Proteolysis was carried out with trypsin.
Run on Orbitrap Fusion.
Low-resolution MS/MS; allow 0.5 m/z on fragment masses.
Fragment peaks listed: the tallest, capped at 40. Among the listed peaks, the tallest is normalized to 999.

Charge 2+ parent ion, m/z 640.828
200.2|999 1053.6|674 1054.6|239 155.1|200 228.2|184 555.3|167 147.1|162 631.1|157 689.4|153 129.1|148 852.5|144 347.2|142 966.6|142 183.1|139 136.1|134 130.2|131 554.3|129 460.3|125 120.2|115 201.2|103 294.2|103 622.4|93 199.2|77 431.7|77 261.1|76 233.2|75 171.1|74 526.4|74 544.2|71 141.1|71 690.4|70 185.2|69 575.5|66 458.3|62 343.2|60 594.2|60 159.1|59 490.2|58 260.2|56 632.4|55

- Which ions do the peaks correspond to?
  * 147.1 = y1 +K
* 260.2 = y2 +I
* 347.2 = y3 +S
* 460.3 = y4 +L
* 689.4 = y6 +ND
* 852.5 = y7 +Y
* 966.6 = y8 +N
* 1053.6 = y9 +S
* 228.2 = b2 +NI
* 129.1 = y1-H2O
* 200.2 = a2
* 136.1 = imm(Y)
* 690.4 = y6 isotope
* 1054.6 = y9 isotope

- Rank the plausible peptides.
  - NISNYNDLSIK (confidence 0.99)

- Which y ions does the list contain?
  y1, y2, y3, y4, y6, y7, y8 and y9.

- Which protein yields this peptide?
  Low-affinity inorganic phosphate transporter (pit, P57647), residues 316 to 326.